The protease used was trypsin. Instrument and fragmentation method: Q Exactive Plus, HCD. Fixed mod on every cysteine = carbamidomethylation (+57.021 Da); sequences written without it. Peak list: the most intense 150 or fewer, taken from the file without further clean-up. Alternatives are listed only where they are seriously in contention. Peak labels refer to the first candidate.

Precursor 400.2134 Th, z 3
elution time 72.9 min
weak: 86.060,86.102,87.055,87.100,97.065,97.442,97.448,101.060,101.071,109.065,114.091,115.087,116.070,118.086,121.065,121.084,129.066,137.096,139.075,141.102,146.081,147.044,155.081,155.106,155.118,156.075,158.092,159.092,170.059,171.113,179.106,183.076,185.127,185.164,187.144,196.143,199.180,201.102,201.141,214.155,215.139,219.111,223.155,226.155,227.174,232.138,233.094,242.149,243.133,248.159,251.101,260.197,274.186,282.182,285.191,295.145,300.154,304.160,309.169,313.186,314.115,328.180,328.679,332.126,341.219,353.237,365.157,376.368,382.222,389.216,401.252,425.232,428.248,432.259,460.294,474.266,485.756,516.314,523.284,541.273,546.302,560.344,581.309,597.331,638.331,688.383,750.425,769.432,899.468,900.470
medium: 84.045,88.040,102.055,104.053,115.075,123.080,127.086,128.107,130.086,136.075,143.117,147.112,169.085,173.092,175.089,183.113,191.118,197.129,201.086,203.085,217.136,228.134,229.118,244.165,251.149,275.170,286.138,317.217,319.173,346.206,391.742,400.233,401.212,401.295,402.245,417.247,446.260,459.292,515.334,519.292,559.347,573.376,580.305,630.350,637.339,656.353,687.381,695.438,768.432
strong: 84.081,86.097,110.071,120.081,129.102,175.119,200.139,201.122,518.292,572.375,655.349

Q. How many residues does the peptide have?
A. 10 amino acid residues.

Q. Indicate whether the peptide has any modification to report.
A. No, none.

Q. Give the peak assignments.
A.
  84.045 imm(E-H2O)
  86.097 imm(L/I)
  87.100 imm(L/I)+i
  102.055 imm(E)
  104.053 imm(M)
  110.071 imm(H)
  158.092 y(1)-NH3
  175.119 y(1)
  201.122 a(2)
  229.118 b(2)
  300.154 b(3)
  304.160 y(2)
  314.115 int. EAM-H2O
  319.173 y(5)-H2O²⁺
  328.180 y(5)²⁺
  332.126 int. EAM
  417.247 y(3)
  485.756 y(8)²⁺
  518.292 y(4)
  519.292 y(4)+i
  541.273 y(9)-H2O²⁺
  637.339 y(5)-H2O
  655.349 y(5)
  656.353 y(5)+i
  750.425 y(6)-H2O
  768.432 y(6)
  769.432 y(6)+i
  899.468 y(7)
  900.470 y(7)+i

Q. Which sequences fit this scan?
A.
1. VEAMLHTLER | 99%

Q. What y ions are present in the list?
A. y1, y2, y3, y4, y5, y6, y7 and y8.